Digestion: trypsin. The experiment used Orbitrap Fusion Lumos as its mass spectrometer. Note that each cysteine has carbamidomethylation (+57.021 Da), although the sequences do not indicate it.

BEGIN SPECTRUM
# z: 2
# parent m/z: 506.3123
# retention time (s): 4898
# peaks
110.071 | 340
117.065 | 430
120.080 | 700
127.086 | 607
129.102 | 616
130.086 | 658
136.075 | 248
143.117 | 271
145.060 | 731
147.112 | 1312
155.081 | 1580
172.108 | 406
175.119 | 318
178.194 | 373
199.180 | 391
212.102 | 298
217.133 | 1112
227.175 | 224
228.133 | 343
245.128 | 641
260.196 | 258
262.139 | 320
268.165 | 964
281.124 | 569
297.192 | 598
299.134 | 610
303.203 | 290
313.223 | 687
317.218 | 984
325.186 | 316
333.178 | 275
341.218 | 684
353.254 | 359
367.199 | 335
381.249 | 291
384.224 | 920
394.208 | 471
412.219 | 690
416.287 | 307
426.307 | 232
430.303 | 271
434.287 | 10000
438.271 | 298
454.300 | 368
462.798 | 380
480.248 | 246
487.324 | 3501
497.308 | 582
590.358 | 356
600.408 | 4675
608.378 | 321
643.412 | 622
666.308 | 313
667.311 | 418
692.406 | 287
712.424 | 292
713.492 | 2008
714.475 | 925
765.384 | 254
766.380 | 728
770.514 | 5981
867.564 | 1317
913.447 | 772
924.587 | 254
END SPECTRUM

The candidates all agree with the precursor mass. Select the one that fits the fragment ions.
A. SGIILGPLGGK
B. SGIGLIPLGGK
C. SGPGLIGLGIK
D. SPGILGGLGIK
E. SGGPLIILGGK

Best fit: C
Compare the matched b and y ions: 6 for A, 6 for B, 15 for C, 8 for D and 11 for E.

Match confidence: 99%
Fragment matches:
- 147.112: y1
- 260.196: y2
- 317.218: y3
- 430.303: y4
- 487.324: y5
- 600.408: y6
- 713.492: y7
- 770.514: y8
- 867.564: y9
- 434.287: y9²⁺
- 924.587: y10
- 462.798: y10²⁺
- 145.060: b2
- 299.134: b4
- 412.219: b5
- 129.102: y1-H2O
- 130.086: y1-NH3
- 281.124: b4-H2O
- 394.208: b5-H2O
- 117.065: a2
- 384.224: a5
- 497.308: parent-H2O²⁺
- 127.086: int(GP-CO)
- 155.081: int(GP)
- 199.180: int(LI-CO)
- 212.102: int(GPG)
- 227.175: int(LI)
- 228.133: int(GLG)
- 268.165: int(PGL)
- 325.186: int(GPGL)
- 341.218: int(GLIG)
- 381.249: int(PGLI)
- 438.271: int(PGLIG)